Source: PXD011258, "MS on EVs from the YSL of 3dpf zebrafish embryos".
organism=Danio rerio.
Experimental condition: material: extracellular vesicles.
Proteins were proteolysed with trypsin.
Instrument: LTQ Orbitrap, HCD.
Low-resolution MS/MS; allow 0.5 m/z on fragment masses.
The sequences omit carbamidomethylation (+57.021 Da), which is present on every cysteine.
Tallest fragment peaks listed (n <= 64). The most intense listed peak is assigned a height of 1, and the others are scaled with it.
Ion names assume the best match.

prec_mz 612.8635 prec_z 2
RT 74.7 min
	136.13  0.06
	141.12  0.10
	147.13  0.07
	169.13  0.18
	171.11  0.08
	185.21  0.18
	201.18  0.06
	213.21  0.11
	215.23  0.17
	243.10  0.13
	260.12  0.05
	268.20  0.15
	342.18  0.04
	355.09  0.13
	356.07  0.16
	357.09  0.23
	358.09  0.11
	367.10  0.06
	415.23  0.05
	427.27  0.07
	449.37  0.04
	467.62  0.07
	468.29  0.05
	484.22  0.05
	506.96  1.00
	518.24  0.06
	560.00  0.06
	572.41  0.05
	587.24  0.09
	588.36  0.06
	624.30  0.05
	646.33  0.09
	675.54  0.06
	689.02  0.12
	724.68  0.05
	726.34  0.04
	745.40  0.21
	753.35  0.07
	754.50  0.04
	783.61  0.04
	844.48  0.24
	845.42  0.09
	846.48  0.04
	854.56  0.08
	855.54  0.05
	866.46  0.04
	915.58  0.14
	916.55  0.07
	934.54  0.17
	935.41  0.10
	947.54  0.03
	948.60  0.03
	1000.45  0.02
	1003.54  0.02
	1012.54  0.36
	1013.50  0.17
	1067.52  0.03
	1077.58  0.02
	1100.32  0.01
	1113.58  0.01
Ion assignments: 147.13 [y1] | 260.12 [y2] | 518.24 [y4] | 646.33 [y5] | 745.40 [y6] | 844.48 [y7] | 915.58 [y8] | 1012.54 [y9] | 506.96 [y9++] | 213.21 [b2] | 243.10 [y2-NH3] | 947.54 [b9-H2O] | 948.60 [b9-NH3] | 185.21 [a2] | 845.42 [y7 M+1] | 916.55 [y8 M+1] | 1013.50 [y9 M+1]
Call: VLPAVVQEEIK
Confidence in the match: almost certain
Modified residues: none
Bonds covered: 8 of 10
Organism: Danio rerio
Observed mass: 1223.712 Da